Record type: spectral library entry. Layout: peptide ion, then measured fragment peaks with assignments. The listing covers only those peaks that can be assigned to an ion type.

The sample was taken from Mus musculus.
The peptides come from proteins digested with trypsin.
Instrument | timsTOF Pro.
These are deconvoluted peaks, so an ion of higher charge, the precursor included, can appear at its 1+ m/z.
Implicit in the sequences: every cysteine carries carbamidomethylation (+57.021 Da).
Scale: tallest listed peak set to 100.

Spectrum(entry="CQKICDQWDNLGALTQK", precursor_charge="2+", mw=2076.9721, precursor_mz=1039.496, mz_array=np.array([289.102, 376.218, 417.192, 489.299, 512.263, 530.272, 617.361, 665.760, 730.445, 759.833, 805.336, 844.491, 915.369, 933.391, 959.514, 1273.649, 2077.987]), intensity_array=np.array([1, 2, 2, 4, 1, 4, 2, 1, 2, 1, 2, 3, 1, 2, 1, 1, 100]), ion=["b2", "y3", "b3", "y4", "b4-18", "b4", "y6", "b10-18(2+)", "y7", "b12(2+)", "b6", "y8", "b7-18", "b7", "y9", "y11", "parent"])
Match probability: 99%

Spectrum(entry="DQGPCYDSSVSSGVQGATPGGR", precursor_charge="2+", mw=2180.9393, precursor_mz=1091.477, mz_array=np.array([386.215, 487.261, 558.291, 615.321, 693.264, 721.265, 743.379, 836.287, 986.504, 993.330, 1073.531, 1082.481, 1109.412, 1172.599, 1881.829, 1938.864, 2181.943]), intensity_array=np.array([16, 11, 3, 14, 2, 5, 11, 2, 4, 2, 10, 4, 2, 2, 6, 18, 100]), ion=["y4", "y5", "y6", "y7", "a6", "b6", "y8", "b7", "y11", "b9-17", "y12", "parent-18(2+)", "b10", "y13", "y19", "y20", "parent"])
Match probability: 99%

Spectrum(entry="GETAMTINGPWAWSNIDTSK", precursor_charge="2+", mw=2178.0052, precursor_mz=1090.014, mz_array=np.array([288.118, 341.144, 359.155, 450.219, 472.185, 490.196, 563.303, 573.231, 591.244, 677.347, 686.318, 704.329, 764.379, 801.355, 818.373, 857.376, 875.394, 950.461, 1021.497, 1212.554, 1229.569, 1304.631, 1361.653, 1475.697, 1588.772, 1598.717, 1689.829, 1820.863, 2179.020]), intensity_array=np.array([7, 13, 17, 29, 7, 15, 11, 32, 39, 28, 61, 29, 70, 12, 19, 15, 18, 62, 29, 8, 8, 32, 38, 40, 12, 9, 13, 11, 100]), ion=["b3", "b4-18", "b4", "y4", "b5-18", "b5", "y5", "b6-18", "b6", "y6", "b7-18", "b7", "y7", "b8-17", "b8", "b9-18", "b9", "y8", "y9", "b12-17", "b12", "y11", "y12", "y13", "y14", "b15-18", "y15", "y16", "parent"])
Match probability: 99%

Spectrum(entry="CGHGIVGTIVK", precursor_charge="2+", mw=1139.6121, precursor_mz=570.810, mz_array=np.array([246.180, 462.289, 497.225, 525.217, 616.400, 624.289, 681.311, 764.347, 782.358, 786.505, 877.435, 895.433, 896.443, 1140.611]), intensity_array=np.array([7, 13, 23, 24, 6, 11, 17, 28, 10, 35, 8, 12, 13, 100]), ion=["y2", "y9(2+)", "a5", "b5", "y6", "b6", "b7", "b8-18", "b8", "y8", "b9-18", "b9", "b9 isotope", "parent"])
Match probability: 99%